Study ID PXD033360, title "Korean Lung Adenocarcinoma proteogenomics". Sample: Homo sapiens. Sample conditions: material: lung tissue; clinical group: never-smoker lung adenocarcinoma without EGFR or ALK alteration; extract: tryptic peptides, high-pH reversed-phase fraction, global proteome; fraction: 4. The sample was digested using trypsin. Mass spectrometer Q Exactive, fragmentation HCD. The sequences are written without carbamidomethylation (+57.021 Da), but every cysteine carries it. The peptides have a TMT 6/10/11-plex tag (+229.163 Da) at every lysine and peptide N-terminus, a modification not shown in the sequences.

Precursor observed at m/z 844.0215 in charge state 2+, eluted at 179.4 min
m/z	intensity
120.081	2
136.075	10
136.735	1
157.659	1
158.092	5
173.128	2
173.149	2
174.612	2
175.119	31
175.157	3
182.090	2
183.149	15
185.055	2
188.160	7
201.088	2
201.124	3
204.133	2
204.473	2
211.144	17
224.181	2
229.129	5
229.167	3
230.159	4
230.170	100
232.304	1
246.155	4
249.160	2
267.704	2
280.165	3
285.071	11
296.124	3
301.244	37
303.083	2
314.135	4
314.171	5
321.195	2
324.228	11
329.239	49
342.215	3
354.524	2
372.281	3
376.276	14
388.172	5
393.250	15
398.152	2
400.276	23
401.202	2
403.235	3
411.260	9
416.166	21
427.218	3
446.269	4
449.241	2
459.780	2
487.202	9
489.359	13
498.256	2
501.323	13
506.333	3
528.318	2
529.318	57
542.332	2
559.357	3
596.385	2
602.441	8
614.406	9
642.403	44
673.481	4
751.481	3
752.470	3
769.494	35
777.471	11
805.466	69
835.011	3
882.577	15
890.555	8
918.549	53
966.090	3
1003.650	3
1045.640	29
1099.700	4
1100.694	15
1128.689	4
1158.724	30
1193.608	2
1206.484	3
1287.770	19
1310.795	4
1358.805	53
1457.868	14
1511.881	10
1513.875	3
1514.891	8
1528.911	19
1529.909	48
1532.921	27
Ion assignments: 136.075 (immonium Y), 158.092 (y1-NH3), 173.128 (LS-CO internal), 175.119 (y1), 183.149 (LP-CO internal), 201.088 (AE internal), 201.124 (LS internal), 211.144 (LP internal), 229.129 (y2-NH3), 230.170 (tag ion), 246.155 (y2), 301.244 (a1), 314.171 (AEL internal), 324.228 (LPL internal), 329.239 (b1), 342.215 (y3-NH3), 372.281 (a2), 400.276 (b2), 411.260 (PLLS internal), 446.269 (y4), 501.323 (a3), 529.318 (b3), 542.332 (y5-NH3), 559.357 (y5), 614.406 (a4), 642.403 (b4), 751.481 (y7-H2O), 752.470 (y7-NH3), 769.494 (y7), 777.471 (a5), 805.466 (b5), 835.011 (precursor-H2O++), 882.577 (y8), 890.555 (a6), 918.549 (b6), 1045.640 (y9), 1100.694 (a8), 1128.689 (b8), 1158.724 (y10), 1287.770 (y11), 1310.795 (b10-H2O), 1358.805 (y12)
Best hit: VAELYLPLLSIAR (prob. 0.99)
Chemical formula: C77[13C]4H136N17[15N]O20 | Error: +0.1 ppm | Explained intensity: 72% | Backbone bonds with an ion: 10 of 12 | Source protein: Dedicator of cytokinesis protein 6 (DOCK6, Q96HP0) | Residues: 1161-1173 | Order taken from the database: P7-L8, S10-I11